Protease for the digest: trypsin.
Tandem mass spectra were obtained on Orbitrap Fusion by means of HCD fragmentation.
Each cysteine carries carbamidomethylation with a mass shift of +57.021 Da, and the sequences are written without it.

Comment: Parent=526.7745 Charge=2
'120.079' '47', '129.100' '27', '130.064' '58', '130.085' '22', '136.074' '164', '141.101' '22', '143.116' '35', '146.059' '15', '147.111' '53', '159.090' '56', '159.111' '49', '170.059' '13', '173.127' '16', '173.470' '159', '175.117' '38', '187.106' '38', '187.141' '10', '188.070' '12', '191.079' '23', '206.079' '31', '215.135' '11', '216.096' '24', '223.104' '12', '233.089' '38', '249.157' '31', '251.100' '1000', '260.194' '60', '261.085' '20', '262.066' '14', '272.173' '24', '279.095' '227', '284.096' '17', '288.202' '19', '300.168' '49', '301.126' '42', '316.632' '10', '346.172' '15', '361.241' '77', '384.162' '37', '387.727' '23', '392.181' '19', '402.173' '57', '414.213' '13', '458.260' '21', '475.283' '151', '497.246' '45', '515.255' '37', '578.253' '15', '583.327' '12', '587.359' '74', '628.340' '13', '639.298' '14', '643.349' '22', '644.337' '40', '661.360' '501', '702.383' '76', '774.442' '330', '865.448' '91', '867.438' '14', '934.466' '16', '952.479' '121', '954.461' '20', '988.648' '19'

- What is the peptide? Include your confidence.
  DYIWNTLK
Probability correct: 99%

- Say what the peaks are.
  y1 at 147.11 | y2 at 260.19 | y3 at 361.24 | y4 at 475.28 | y5 at 661.36 | y6 at 774.44 | y6^2+ at 387.73 | b2 at 279.10 | b3 at 392.18 | b4 at 578.25 | y1-H2O at 129.10 | y1-NH3 at 130.09 | y4-NH3 at 458.26 | y5-H2O at 643.35 | y5-NH3 at 644.34 | b2-H2O at 261.09 | a2 at 251.10 | internal TL-CO at 187.14 | internal TL at 215.14 | internal NT at 216.10 | internal IW-CO at 272.17 | internal IW at 300.17 | internal WN at 301.13 | internal WNT-H2O at 384.16 | internal WNT at 402.17 | internal IWNT at 515.26 | imm Y at 136.07 | imm W at 159.09

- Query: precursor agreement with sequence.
  Theory gives m/z 526.7742; the error is then +0.6 ppm.

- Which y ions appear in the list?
  y1, y2, y3, y4, y5 and y6.